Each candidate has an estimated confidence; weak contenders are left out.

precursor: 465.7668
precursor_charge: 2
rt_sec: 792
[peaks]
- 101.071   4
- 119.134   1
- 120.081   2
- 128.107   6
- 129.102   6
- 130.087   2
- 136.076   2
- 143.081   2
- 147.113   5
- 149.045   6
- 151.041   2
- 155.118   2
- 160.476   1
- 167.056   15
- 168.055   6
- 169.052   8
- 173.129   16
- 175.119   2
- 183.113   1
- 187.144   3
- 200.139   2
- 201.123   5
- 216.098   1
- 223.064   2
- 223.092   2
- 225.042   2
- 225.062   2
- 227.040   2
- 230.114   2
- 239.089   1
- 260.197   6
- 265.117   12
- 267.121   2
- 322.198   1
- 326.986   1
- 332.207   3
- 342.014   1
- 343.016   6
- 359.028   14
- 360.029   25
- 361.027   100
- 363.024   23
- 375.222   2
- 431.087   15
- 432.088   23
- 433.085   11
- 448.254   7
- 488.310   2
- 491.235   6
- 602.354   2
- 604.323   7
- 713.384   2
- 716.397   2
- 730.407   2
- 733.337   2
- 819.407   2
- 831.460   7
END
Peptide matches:
1. VTQNIDLK, probability 90%
Molecular formula: C40H71N11O14
Cleavages seen: 7 of 7
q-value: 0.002
From protein: Membrane protein (CD630_19330, Q187P2)
Residues whose order the peaks leave open: none
Peaks accounted for:
imm Q: 101.071
y1-H2O: 129.102
y1-NH3: 130.087
y1: 147.113
a2: 173.129
b2-H2O: 183.113
b2: 201.123
y2: 260.197
y3: 375.222
y4: 488.310
y5: 602.354
y6-NH3: 713.384
y6: 730.407
y7: 831.460

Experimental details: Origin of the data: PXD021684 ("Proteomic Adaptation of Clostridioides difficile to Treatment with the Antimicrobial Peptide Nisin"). The sample originates from Clostridioides difficile 630. Sample details: strain: 630Δerm; genotype: wild type; material: cells; medium: brain heart infusion; treatment: none (control, before nisin); time: 0 min; extract: membrane fraction; method: Q Exactive, top10 DDA. Enzyme used for proteolysis: trypsin. The peptide ions were fragmented by HCD.